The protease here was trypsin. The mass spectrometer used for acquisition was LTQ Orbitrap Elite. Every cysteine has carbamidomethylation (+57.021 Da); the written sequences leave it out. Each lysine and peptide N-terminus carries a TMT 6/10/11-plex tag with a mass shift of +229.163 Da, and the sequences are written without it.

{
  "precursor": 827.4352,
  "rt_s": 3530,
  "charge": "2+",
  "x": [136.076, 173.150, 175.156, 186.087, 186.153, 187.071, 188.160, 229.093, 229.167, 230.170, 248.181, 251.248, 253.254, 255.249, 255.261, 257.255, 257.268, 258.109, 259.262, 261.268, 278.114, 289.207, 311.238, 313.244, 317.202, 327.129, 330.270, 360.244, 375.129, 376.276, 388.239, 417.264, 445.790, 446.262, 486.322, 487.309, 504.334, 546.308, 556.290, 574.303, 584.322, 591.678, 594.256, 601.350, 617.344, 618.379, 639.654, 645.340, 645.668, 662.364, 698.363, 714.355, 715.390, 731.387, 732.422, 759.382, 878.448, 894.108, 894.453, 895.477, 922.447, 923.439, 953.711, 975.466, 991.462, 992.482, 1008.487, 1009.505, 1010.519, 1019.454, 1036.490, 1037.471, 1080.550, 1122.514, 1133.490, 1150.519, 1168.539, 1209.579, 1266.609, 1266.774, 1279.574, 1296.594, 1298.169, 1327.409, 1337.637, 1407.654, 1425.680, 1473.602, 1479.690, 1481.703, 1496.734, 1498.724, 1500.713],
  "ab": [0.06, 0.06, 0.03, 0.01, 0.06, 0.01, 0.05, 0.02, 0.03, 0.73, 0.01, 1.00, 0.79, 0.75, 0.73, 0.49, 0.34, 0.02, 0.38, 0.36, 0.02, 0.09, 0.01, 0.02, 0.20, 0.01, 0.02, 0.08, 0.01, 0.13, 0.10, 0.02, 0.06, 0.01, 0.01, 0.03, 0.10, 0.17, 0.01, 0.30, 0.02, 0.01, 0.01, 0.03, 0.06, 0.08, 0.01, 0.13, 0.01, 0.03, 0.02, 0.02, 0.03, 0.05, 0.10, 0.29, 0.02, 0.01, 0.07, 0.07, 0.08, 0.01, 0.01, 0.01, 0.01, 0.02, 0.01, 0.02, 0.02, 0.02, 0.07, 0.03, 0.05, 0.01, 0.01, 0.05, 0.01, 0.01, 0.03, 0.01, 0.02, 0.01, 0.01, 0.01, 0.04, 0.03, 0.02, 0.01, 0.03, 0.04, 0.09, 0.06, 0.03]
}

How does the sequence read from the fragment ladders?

The precursor at m/z 827.4352, charge 2+, has a neutral mass of 1652.856 Da.

y series, read from the C-terminus, beginning at water plus a proton (19.018):
y1 376.276: +357.258 = K(+229.16)
y2 504.334: +128.058 = Q
y3 618.379: +114.045 = N
y4 732.422: +114.043 = N
y5 895.477: +163.055 = Y
Gap between the last y ion and the whole peptide (MH+): 758.39 = a stretch of undetermined residues

b ions: N-terminus first, starting mass one proton (1.007):
b1 317.202: +316.195 = S with the terminal +229.16
b2 388.239: +71.037 = A
b? 574.303: +186.064 = a gap (could be W, or A + D, or E + G, in either order)
b? 645.340: +71.037 = A
b? 759.382: +114.042 = N
b? 922.447: +163.065 = Y
b? 1036.490: +114.043 = N
Between the last b ion and the whole peptide (MH+ - H2O): 599.36 = a stretch of undetermined residues

What the steps support is SA[186.064 Da]ANYNNQK; they leave the rest open.

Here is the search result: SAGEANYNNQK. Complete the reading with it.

The gap of 186.064 is GE, calculated 186.064.
Calculated mass 1652.852 Da; observed 1652.856 Da.

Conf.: confident, 99%
Peak labels:
immonium Y 136.076
tag ion 230.170
AGE internal 258.109
a1 289.207
b1 317.202
a2 360.244
y1 376.276
b2 388.239
a3 417.264
y2-H2O 486.322
y2-NH3 487.309
y2 504.334
a4 546.308
b4-H2O 556.290
b4 574.303
y3-NH3 601.350
a5 617.344
y3 618.379
b5 645.340
y4-NH3 715.390
a6 731.387
y4 732.422
b6 759.382
a7 894.453
y5 895.477
b7 922.447
b8-NH3 1019.454
b8 1036.490